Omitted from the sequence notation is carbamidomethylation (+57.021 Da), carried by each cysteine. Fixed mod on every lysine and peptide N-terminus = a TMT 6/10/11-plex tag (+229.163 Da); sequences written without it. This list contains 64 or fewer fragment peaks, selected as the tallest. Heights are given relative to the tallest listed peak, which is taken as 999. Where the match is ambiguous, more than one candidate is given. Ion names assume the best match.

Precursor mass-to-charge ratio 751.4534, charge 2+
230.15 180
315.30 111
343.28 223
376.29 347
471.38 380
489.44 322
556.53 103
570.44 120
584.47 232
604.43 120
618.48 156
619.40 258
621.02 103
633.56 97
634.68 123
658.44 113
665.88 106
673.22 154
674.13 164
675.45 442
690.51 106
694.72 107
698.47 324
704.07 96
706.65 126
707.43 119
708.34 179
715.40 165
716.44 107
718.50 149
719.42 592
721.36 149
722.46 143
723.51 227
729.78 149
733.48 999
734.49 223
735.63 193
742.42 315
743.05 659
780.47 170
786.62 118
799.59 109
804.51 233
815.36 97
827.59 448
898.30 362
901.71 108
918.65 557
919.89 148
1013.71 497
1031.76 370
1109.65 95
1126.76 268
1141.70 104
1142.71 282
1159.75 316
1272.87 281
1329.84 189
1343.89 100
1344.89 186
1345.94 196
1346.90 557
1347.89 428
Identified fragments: y1+ +K (376.29), y2+ +L (489.44), y3+ +E (618.48), y4+ +G (675.45), y5+ +E (804.51), y6+ +N (918.65), y7+ +L (1031.76), y8+ +Q (1159.75), b1+ +L (343.28), b2+ +Q (471.38), b3+ +L (584.47), b4+ +N (698.47), b5+ +E (827.59), b7+ +GE (1013.71), b8+ +L (1126.76), y4-NH3+ (658.44), y8-H2O+ (1141.70), y8-NH3+ (1142.71), b8-NH3+ (1109.65), a1+ (315.30), a3+ (556.53), a5+ (799.59), precursor-H2O++ (742.42)
Top candidate: LQLNEGELK
ID confidence: 0.99
Close rivals: none found
Molecular formula: C61[13C]8H118N14[15N]2O20 | Theoretical neutral mass: 1500.8917 Da | Precursor mass error: +0.3 ppm | Share of listed intensity explained: 42% | Cleavages seen: 8 of 8 | Protein match: Polypeptide N-acetylgalactosaminyltransferase 4 (Galnt4, O08832) | Residues the ladder does not order: none

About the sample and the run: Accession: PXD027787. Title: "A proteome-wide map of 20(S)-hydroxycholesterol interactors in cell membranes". The specimen is from Mus musculus. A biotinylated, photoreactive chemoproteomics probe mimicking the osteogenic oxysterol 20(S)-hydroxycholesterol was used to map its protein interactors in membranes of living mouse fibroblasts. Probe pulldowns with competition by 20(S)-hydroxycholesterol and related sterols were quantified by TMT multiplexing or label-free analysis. Digestion of the proteins employed trypsin. Fragmentation: CID. MS2 resolution: low (0.5 m/z tolerance).